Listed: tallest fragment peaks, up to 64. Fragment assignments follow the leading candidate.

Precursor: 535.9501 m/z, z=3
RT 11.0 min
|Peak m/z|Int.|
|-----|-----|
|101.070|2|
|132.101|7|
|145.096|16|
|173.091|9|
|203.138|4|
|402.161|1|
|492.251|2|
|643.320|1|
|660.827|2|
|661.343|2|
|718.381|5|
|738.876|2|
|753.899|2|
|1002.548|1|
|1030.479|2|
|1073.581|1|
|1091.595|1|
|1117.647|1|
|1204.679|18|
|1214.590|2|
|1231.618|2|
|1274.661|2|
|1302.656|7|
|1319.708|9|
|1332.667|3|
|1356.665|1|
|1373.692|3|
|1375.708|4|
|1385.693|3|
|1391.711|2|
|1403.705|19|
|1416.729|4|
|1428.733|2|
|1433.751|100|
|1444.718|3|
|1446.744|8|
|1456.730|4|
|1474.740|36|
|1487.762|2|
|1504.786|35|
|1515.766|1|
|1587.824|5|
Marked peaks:
- 132.101: y(1)
- 203.138: y(2)
- 1117.647: y(10)
- 1204.679: y(11)
- 1319.708: y(12)
- 1433.751: y(13)
- 1504.786: y(14)
- 173.091: b(2)
- 402.161: b(4)
- 1332.667: b(12)
- 1403.705: b(13)
- 1474.740: b(14)
- 1416.729: y(13)-NH3
- 1487.762: y(14)-NH3
- 1385.693: b(13)-H2O
- 1456.730: b(14)-H2O
- 145.096: a(2)
- 1375.708: a(13)
- 1446.744: a(14)
Proposed sequence: TANDSGPRRYTIAAL (98%)
Mods: none; Formula: C68H112N22O23; Error: +0.9 ppm; Explained intensity: 85%; Protein: Transthyretin (TTR, P02766)

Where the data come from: Sample source (organism): Homo sapiens. Untargeted peptidomics of human citrate plasma to examine how circulating peptides change with SARS-CoV-2 infection and COVID-19 severity. Plasma from severe and mildly symptomatic hospitalised COVID-19 patients was compared with SARS-CoV-2 negative controls. Keep in mind that nobody digested this sample with a protease before measuring it. What were the spectra measured on? Q Exactive Plus.